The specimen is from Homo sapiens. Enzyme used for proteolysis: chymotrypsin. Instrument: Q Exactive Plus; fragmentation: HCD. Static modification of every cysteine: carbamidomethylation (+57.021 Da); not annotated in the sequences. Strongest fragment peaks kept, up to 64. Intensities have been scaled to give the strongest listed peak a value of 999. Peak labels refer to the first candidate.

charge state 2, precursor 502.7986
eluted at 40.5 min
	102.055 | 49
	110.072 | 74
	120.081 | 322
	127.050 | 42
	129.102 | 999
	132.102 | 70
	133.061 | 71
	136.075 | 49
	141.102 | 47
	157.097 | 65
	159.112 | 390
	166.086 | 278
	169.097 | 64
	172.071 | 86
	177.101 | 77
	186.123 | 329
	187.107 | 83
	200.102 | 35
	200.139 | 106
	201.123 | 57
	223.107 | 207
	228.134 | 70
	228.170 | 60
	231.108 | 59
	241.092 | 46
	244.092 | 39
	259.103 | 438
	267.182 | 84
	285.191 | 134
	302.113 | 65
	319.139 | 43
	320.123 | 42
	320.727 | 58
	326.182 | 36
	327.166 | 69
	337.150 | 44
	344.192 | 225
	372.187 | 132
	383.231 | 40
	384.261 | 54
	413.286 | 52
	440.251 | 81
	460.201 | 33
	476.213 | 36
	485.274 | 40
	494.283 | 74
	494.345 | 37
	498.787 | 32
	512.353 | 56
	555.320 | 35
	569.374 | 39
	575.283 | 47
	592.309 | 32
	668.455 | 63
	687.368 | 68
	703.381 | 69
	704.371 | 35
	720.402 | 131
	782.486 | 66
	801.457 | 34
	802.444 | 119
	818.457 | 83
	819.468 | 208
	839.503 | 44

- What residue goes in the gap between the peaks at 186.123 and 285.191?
  Observed 99.068, residue mass 99.068, matched to valine (V).

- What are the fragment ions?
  {"y1": 166.09, "y2": 223.11, "y3": 337.15, "y6": 592.31, "y7": 720.40, "y8": 819.47, "b2": 186.12, "b3": 285.19, "b4": 413.29, "b5": 512.35, "b6": 569.37, "b8": 782.49, "b9": 839.50, "y3-H2O": 319.14, "y3-NH3": 320.12, "y5-NH3": 476.21, "y6-NH3": 575.28, "y7-NH3": 703.38, "y8-NH3": 802.44, "b2-NH3": 169.10, "b3-H2O": 267.18, "b5-H2O": 494.35, "b8-NH3^2": 383.23, "parent-NH3^2": 494.28, "internal VKVG": 384.26, "F immonium": 120.08}

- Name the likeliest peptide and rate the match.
  #1 GKVKVGVNGF (0.99)

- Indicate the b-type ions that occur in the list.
  b2, b3, b4, b5, b6, b8 and b9.

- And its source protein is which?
  Glyceraldehyde-3-phosphate dehydrogenase (GAPDH, P04406), residues 2 to 11.

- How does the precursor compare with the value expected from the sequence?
  Taking 502.7980 as the calculated m/z, the error equals +1.2 ppm.

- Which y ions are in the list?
  y1, y2, y3, y6, y7 and y8.